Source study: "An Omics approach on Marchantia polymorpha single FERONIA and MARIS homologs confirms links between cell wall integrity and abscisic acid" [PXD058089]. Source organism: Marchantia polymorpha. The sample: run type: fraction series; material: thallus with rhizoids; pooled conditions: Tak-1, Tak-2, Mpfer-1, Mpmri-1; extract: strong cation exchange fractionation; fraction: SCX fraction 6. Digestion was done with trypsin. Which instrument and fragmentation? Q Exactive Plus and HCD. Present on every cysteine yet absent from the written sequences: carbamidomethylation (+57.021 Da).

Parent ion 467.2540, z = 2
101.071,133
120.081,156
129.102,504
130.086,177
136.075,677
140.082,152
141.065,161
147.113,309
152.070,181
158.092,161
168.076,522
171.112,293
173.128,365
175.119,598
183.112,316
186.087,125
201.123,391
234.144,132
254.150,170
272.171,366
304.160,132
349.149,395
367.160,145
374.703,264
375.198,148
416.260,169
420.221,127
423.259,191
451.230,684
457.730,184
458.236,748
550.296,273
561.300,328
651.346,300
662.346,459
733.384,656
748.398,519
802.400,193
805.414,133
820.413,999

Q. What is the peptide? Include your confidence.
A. ISATSVAER, probability 0.99

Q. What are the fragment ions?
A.
158.092  y1-NH3
173.128  a2
175.119  y1
183.112  b2-H2O
201.123  b2
254.150  b3-H2O
304.160  y2
375.198  y3
561.300  y5
662.346  y6
733.384  y7
802.400  y8-H2O
820.413  y8

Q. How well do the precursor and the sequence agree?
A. The mass error is +0.8 ppm, as the calculated m/z is 467.2536.

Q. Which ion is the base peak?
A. The peak at m/z 820.413 is the ion y8, which here means the last 8 residues (SATSVAER), charge 1+.

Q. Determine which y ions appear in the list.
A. y1, y2, y3, y5, y6, y7 and y8.